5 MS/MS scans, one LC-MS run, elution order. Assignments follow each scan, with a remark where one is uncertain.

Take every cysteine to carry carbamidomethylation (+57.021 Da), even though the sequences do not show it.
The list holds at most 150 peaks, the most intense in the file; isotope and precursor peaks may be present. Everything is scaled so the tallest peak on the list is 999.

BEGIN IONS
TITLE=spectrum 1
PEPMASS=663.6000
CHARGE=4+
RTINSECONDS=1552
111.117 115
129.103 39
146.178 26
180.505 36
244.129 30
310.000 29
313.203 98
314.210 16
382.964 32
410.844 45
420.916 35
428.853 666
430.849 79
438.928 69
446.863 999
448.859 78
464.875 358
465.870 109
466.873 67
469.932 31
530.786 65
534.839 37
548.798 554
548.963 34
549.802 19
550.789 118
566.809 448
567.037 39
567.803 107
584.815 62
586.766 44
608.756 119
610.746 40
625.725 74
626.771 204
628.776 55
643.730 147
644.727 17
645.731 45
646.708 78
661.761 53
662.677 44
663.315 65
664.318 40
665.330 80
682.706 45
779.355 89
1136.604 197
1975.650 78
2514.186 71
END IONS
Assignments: none made
Peptide call: unknown
Precursor neutral mass: 2650.371 Da

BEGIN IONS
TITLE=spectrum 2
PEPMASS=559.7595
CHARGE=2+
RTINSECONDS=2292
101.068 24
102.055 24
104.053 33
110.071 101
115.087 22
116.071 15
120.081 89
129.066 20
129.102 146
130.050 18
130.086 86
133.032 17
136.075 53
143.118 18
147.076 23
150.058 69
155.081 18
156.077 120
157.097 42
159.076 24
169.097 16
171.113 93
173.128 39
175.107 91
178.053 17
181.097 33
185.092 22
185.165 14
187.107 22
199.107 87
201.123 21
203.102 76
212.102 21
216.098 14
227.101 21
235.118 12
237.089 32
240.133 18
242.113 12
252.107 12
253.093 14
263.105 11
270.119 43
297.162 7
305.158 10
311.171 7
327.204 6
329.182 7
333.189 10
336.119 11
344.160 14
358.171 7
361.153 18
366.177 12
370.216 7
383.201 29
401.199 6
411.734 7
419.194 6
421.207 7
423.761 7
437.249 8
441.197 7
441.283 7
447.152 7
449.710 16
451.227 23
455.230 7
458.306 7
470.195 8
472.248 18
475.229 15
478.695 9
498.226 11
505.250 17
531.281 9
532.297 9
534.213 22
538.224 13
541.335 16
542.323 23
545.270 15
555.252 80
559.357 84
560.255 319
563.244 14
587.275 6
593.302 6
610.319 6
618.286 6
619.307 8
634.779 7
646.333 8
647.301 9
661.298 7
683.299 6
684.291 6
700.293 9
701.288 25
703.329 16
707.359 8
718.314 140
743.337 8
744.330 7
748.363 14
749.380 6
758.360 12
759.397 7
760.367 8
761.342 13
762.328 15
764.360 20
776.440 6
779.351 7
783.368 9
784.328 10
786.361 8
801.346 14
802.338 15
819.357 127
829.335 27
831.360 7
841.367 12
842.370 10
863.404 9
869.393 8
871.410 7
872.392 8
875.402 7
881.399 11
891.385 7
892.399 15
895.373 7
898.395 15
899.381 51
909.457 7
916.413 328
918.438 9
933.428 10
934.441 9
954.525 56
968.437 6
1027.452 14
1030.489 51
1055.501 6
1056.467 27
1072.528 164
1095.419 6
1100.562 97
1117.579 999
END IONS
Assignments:
- 916.41: y8
- 718.31: y6
- 819.36: y7
- 156.08: y1
- 110.07: imm H
- 175.11: a2
- 555.25: y5
- 203.10: b2
- 136.08: imm Y
- 899.38: y8-NH3
- 270.12: y2
- 383.20: y3
- 701.29: y6-NH3
- 185.09: b2-H2O
- 449.71: y8-H2O++
- 898.40: y8-H2O
- 802.34: y7-NH3
- 253.09: y2-NH3
- 801.35: y7-H2O
- 538.22: y5-NH3
- 252.11: y2-H2O
- 366.18: y3-NH3
- 336.12: int YGD
- 498.23: y4
- 647.30: int PTYGDL
- 419.19: int PTYG
- 401.20: b4
Peptide call: TTPTYGDLNH
Match confidence: 0.99
Molecular formula: C48H71N13O18
Precursor error: +0.4 ppm
Share of listed intensity explained: 28%
Precursor neutral mass: 1117.504 Da

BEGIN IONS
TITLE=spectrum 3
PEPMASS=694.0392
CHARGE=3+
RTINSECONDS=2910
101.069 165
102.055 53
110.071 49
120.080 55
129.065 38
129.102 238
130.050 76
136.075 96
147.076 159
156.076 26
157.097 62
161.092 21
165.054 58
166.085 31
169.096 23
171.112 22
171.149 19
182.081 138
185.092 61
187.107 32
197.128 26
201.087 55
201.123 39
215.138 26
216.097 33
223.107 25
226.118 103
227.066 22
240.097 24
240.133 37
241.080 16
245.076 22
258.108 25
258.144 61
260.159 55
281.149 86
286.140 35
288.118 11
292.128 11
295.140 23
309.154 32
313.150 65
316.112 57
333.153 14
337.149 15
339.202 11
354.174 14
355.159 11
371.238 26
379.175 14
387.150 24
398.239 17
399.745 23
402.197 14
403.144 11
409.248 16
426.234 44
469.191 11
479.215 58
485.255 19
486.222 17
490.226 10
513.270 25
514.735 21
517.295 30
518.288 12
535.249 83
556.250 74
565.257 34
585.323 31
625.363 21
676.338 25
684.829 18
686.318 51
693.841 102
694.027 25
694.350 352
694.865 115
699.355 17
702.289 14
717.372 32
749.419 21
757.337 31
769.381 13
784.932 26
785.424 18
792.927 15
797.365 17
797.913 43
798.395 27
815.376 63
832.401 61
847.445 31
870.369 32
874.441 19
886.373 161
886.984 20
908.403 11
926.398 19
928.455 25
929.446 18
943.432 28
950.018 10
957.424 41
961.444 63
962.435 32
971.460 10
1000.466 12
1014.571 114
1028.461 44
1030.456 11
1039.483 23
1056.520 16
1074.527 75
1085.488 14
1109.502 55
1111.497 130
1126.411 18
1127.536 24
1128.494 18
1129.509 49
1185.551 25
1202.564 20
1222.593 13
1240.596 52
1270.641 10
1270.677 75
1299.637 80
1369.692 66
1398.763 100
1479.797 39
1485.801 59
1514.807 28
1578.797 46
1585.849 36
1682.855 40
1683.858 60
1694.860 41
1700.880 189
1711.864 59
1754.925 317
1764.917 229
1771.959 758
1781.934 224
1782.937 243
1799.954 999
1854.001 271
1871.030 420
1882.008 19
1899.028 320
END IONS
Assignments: none made
Peptide call: unidentified
Precursor neutral mass: 2079.096 Da

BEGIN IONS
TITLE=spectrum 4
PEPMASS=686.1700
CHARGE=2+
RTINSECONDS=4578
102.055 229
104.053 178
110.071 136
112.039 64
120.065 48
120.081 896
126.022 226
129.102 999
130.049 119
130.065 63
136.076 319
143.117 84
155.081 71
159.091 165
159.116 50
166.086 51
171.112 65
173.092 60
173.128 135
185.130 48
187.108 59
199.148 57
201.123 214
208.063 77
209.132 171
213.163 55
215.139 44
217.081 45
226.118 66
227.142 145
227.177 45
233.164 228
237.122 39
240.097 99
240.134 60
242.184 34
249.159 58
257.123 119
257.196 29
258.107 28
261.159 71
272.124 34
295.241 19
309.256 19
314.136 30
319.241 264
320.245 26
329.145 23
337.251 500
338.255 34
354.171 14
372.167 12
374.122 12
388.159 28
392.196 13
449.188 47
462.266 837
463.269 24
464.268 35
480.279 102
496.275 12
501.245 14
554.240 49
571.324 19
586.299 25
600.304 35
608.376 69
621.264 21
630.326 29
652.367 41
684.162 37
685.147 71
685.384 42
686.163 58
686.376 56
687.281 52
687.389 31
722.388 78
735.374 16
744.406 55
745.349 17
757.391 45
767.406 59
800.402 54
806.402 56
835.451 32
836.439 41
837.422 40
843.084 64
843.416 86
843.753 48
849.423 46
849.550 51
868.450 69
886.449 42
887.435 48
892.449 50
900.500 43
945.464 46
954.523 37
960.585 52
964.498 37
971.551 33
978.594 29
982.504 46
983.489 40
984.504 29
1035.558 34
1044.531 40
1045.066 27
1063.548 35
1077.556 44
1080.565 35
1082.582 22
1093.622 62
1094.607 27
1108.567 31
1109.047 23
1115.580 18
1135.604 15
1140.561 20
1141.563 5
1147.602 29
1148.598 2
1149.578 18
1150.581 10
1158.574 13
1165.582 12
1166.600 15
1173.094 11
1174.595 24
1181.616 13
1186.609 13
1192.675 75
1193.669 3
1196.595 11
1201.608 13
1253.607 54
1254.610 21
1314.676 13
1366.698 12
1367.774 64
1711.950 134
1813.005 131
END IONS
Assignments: none made
Peptide call: not identified
Precursor neutral mass: 1370.325 Da

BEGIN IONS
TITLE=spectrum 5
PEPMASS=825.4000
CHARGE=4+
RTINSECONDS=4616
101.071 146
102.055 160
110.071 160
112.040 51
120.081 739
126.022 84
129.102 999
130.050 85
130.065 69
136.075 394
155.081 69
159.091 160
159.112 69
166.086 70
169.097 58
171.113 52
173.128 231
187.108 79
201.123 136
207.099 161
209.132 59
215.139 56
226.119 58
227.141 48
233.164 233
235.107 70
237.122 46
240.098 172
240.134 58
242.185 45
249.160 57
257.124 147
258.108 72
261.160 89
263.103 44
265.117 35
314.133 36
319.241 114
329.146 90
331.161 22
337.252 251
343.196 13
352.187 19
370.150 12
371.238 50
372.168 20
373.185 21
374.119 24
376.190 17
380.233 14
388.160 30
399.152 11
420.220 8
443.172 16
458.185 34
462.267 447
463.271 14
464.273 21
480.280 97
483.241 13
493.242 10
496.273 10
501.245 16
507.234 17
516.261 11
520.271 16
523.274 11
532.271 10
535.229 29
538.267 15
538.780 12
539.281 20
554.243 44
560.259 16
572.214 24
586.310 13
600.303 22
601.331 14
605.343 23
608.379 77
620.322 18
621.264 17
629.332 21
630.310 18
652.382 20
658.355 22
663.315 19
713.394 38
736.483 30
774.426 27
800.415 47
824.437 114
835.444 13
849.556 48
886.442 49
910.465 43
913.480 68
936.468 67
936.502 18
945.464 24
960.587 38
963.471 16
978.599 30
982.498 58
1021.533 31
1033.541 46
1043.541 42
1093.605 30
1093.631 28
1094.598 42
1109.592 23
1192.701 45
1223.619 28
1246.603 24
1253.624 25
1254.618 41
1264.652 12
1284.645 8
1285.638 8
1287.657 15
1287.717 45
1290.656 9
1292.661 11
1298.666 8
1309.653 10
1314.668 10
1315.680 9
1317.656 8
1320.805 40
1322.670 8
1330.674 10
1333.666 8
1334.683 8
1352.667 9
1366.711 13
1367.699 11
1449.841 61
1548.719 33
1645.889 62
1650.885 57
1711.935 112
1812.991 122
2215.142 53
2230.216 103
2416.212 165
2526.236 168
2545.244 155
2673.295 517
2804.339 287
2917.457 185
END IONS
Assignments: none made
Peptide call: no confident match
Precursor neutral mass: 3297.571 Da

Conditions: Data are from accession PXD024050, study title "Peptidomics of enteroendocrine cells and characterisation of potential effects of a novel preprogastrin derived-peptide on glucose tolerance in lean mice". Derived from Mus musculus. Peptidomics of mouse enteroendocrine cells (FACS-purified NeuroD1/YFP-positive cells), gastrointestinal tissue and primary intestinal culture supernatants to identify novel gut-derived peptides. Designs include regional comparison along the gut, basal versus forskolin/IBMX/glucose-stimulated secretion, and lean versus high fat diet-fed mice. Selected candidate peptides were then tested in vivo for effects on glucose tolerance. Digestion enzyme: none used. Recorded on Q Exactive.